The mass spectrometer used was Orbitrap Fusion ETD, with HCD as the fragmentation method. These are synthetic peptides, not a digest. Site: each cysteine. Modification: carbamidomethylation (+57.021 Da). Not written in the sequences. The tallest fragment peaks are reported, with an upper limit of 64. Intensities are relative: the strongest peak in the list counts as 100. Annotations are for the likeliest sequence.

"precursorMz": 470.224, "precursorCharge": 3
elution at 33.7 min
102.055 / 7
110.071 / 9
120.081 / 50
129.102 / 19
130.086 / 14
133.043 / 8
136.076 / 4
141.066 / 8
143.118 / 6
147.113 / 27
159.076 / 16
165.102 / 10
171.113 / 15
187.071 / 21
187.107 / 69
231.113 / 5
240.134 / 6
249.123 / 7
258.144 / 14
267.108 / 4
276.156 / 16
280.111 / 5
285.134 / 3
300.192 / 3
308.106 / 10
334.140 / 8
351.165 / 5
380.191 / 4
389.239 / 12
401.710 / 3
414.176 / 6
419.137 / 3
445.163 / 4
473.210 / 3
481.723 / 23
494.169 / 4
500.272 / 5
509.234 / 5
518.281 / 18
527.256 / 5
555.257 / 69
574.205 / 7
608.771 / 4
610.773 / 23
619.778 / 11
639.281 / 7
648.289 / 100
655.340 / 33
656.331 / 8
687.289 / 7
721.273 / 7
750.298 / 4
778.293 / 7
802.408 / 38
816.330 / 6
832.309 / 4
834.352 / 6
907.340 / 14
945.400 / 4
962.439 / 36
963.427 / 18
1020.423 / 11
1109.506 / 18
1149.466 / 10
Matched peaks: 147.113 = y1 | 276.156 = y2 | 389.239 = y3 | 518.281 = y4 | 655.340 = y5 | 802.408 = y6 | 401.710 = y6²⁺ | 962.439 = y7 | 481.723 = y7²⁺ | 1109.506 = y8 | 555.257 = y8²⁺ | 619.778 = y9²⁺ | 648.289 = y10²⁺ | 171.113 = b2 | 1020.423 = b8 | 129.102 = y1-H2O | 130.086 = y1-NH3 | 258.144 = y2-H2O | 500.272 = y4-H2O | 473.210 = y7-NH3²⁺ | 610.773 = y9-H2O²⁺ | 639.281 = y10-H2O²⁺ | 143.118 = a2 | 159.076 = internal GE-CO | 187.071 = internal GE | 267.108 = internal HE | 280.111 = internal FC-CO | 285.134 = internal FH | 308.106 = internal FC | 334.140 = internal GEF | 380.191 = internal HEI | 414.176 = internal FHE | 445.163 = internal CFH | 494.169 = internal GEFC | 509.234 = internal HEIE | 527.256 = internal FHEI | 574.205 = internal CFHE | 102.055 = imm. E | 110.071 = imm. H | 120.081 = imm. F | 133.043 = imm. C(cam) | 963.427 = y7 iso1
Leading candidate: IGEFCFHEIEK (prob. 0.99)
Monoisotopic mass: 1407.6493 Da; Explained intensity: 78%; Observed mass: 1407.650 Da; Specificity: one end was not made by the enzyme; Residues whose order the peaks leave open: none